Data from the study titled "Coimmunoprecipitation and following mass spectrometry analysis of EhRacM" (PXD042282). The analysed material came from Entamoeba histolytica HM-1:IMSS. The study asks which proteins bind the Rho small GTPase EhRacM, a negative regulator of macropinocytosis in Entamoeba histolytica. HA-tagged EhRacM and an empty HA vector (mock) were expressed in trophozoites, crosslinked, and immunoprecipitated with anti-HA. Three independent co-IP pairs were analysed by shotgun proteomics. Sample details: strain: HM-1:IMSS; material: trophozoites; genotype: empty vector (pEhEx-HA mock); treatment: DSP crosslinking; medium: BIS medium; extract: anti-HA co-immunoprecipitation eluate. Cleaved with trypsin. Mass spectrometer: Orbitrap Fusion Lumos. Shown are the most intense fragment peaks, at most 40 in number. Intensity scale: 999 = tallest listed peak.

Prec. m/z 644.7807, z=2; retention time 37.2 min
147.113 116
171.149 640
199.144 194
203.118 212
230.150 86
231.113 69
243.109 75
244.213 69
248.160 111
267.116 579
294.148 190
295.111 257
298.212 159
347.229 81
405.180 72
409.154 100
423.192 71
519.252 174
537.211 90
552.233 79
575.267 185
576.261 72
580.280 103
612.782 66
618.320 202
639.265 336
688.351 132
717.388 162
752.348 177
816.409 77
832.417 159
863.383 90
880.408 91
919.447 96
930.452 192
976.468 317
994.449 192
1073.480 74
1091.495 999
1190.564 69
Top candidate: M[+15.9949]FNQLSEEM[+15.9949]K - secure, 99%
Mods: oxidation on M1 and oxidation on M9
Formula: C53H85N13O20S2
Theoretical neutral mass: 1287.5475 Da
Precursor error: -0.5 ppm
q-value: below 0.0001
Protein: Uncharacterized protein (EHI_049680, C4LUG9)
Position in protein: 227-236
Protein's organism: Entamoeba histolytica
Labelled peaks: 147.113: y1 | 230.150: y2-CH4SO | 231.113: b2-CH4SO | 267.116: a2 | 294.148: y2 | 295.111: b2 | 405.180: y3-H2O | 409.154: b3 | 423.192: y3 | 537.211: b4 | 552.233: y4 | 575.267: y5-CH4SO | 612.782: parent-CH4SO^2 | 639.265: y5 | 688.351: y6-CH4SO | 752.348: y6 | 816.409: y7-CH4SO | 863.383: y7-NH3 | 880.408: y7 | 930.452: y8-CH4SO | 994.449: y8
Apparently also in the isolation window: VVDGSDVVSEGAR (2+), giving 199.144: b2 | 519.252: y5 | 618.320: y6 | 717.388: y7 | 832.417: y8 | 919.447: y9 | 976.468: y10 | 1091.495: y11 | 1190.564: y12